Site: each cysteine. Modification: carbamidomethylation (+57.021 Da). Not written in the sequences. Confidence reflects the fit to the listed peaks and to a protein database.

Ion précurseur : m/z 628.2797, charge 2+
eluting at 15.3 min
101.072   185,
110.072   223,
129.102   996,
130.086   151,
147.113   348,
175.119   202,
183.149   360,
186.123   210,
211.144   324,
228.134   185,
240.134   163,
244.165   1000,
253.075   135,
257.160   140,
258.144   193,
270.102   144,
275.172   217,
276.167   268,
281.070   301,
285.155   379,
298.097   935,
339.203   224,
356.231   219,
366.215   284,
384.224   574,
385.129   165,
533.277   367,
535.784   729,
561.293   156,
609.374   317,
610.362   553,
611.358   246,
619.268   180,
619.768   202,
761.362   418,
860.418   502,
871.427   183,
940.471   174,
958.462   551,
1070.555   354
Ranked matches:
1. CHSFYTGQQK - very strong, 99%
Monoisotopic mass: 1254.5452 Da
Mass error: -0.2 ppm
Matched intensity: 36%
Bonds covered: 4 of 9
Observed mass: 1254.545 Da
Residues whose order the peaks leave open: C1-H2, F4-Q8
Peak annotations:
101.072	Q immonium
110.072	H immonium
129.102	y1-H2O
130.086	y1-NH3
147.113	y1
257.160	y2-H2O
258.144	y2-NH3
270.102	a2
275.172	y2
298.097	b2
385.129	b3
619.268	precursor-H2O^2
619.768	precursor-NH3^2
871.427	y7
958.462	y8

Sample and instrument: Cleavage enzyme: trypsin.